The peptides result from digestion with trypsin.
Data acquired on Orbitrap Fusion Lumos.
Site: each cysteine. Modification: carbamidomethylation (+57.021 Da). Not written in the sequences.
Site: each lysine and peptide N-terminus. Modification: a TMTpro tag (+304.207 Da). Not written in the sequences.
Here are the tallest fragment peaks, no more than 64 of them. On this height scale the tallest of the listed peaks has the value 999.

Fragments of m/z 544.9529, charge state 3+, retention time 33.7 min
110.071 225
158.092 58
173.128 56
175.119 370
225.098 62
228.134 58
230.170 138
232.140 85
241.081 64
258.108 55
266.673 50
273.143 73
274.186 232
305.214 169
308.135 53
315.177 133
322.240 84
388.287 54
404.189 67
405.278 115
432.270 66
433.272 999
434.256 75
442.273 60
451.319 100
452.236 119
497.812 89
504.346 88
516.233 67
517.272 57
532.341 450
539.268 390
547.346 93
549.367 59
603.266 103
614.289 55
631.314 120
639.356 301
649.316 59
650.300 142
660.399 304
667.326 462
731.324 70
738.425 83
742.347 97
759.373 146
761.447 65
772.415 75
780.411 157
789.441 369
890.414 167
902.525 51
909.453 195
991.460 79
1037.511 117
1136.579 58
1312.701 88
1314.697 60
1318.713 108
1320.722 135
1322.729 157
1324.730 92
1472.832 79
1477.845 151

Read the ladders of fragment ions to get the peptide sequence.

The 3+ precursor ion, m/z 544.9529, has neutral mass 1631.837 Da.

From the C-terminus, the y series, with water plus one proton (19.018) as its origin:
y1 175.119: +156.101 = R
y2 232.140: +57.021 = G
y4 516.233: +284.093 = maybe H + M(+15.99); order not shown
y5 603.266: +87.033 = S
y6 731.324: +128.058 = Q
Last y -> MH+ (whole peptide): 901.52 = unidentified residues

Take a proton (1.007) as the start and read the b series from the N-terminus:
b1 433.272: +432.265 = Q with the terminal +304.21
b2 532.341: +99.069 = V
b3 660.399: +128.058 = Q
b4 789.441: +129.042 = E
b5 902.525: +113.084 = L/I

What the steps support is QVQELQS[284.093 Da]GR; they leave the rest open. L = Leu or Ile.

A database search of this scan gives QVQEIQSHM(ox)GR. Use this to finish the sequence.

The gap of 284.093 is HM(ox), calculated 284.094.
Peptide mass: 1631.837 Da (calculated).

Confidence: 0.99
Annotation: 433.272 = b1, 667.326 = y6-CH4SO, 532.341 = b2, 539.268 = y5-CH4SO, 175.119 = y1, 789.441 = b4, 660.399 = b3, 110.071 = immonium H, 909.453 = y8-CH4SO, 305.214 = cleaved tag, 780.411 = y7-CH4SO, 315.177 = y3-CH4SO, 452.236 = y4-CH4SO, 1037.511 = y9-CH4SO, 405.278 = a1, 603.266 = y5, 504.346 = a2, 232.140 = y2, 772.415 = b4-NH3, 731.324 = y6, 516.233 = y4, 761.447 = a4, 225.098 = int(SH), 158.092 = y1-NH3, 1136.579 = y10-CH4SO, 228.134 = int(VQ), 258.108 = int(QE), 902.525 = b5